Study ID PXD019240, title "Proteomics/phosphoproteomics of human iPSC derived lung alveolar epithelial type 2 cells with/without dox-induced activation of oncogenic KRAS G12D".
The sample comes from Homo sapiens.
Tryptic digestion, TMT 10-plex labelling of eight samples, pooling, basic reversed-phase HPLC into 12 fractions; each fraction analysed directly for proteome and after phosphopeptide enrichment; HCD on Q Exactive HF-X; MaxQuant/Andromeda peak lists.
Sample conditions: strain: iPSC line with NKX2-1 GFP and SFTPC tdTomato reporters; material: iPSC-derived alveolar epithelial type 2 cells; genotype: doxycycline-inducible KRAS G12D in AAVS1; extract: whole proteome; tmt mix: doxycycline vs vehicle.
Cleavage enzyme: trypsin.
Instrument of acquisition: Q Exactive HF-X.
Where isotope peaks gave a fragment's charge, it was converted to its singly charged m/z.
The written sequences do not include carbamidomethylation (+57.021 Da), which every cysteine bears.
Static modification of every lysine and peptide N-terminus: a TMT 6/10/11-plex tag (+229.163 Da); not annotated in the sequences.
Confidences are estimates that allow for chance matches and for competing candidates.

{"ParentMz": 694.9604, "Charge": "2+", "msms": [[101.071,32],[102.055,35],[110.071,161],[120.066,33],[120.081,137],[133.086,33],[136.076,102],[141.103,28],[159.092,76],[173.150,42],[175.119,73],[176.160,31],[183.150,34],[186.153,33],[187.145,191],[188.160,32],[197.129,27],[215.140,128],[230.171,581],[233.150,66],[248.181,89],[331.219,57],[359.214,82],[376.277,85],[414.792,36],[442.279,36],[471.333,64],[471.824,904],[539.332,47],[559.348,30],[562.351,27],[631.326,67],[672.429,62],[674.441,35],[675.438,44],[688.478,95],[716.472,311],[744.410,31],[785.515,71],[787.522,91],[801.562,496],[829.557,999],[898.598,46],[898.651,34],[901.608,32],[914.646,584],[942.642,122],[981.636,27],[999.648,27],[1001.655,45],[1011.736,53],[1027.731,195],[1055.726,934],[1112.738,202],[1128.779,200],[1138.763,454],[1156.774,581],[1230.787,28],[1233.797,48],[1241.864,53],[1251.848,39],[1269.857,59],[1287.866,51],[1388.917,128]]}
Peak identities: 120.066 y1 +T | 233.150 y2 +L | 359.214 b1 +E | 716.472 b2 +K | 829.557 b3 +L | 942.642 b4 +I | 471.824 b4^2 | 1055.726 b5 +L | 1156.774 b6 +T | 1269.857 b7 +L | 102.055 y1-H2O | 215.140 y2-H2O | 1138.763 b6-H2O | 1251.848 b7-H2O | 331.219 a1 | 688.478 a2 | 801.562 a3 | 914.646 a4 | 1027.731 a5 | 1128.779 a6 | 1241.864 a7 | 1388.917 precursor | 230.171 whole tag
Matches:
  EKLILTLT (99%)
Mods: only the fixed ones; Chemical formula: C59[13C]8H119N11[15N]2O17; Calculated mass: 1387.9056 Da; Precursor mass error: +0.5 ppm; Matched intensity: 75%; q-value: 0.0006; Order taken from the database: none